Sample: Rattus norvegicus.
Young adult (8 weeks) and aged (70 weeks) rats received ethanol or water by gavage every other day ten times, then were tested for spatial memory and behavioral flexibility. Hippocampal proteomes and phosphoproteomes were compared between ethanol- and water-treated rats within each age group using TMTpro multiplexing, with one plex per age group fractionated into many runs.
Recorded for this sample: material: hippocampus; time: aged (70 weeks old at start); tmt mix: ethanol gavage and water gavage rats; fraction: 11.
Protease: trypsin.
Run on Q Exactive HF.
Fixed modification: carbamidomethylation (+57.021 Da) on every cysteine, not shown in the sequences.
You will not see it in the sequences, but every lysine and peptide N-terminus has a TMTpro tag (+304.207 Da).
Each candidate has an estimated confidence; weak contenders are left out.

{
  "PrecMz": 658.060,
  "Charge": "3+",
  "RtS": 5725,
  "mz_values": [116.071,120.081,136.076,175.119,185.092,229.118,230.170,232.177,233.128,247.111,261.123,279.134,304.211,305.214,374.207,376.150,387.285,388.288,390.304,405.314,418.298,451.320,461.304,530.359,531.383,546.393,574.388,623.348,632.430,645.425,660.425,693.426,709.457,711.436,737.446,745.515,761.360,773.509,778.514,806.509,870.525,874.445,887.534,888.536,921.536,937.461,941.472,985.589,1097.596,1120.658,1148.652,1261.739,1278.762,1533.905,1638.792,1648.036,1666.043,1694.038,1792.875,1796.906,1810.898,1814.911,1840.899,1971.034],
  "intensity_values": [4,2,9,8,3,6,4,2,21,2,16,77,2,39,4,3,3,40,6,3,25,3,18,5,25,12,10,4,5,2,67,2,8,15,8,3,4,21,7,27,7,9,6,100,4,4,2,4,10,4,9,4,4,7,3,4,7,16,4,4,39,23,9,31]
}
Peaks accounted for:
mz,ion
279.134,y2 +PY
711.436,y3 +K
418.298,b1 +L
531.383,b2 +L
660.425,b3 +E
773.509,b4 +I
888.536,b5 +D
985.589,b6 +P
1148.652,b7 +Y
1261.739,b8 +L
1694.038,b9 +K
261.123,y2-H2O
693.426,y3-H2O
806.509,y4-H2O
870.525,b5-H2O
887.534,b10-NH3^2
390.304,a1
632.430,a3
745.515,a4
1120.658,a7
1666.043,a9
229.118,internal-ID
374.207,internal-PYL
376.150,internal-DPY
530.359,internal-KP
546.393,internal-LK
709.457,internal-YLK
136.076,immonium Y
305.214,tag ion
Proposed peptides:
  LLEIDPYLKPY (confident)
PTMs: only the fixed ones | Elemental formula: C83[13C]14H152N14[15N]4O24 | Calculated mass: 1971.1578 Da | Bond coverage: 9 of 10 | Protein match: 1,4-alpha-glucan branching enzyme (Gbe1, A0A0G2JTB2) | Residues: 31-41 | Peptide ends: one end was not made by the enzyme | Order not fixed by the main ion series: P10-Y11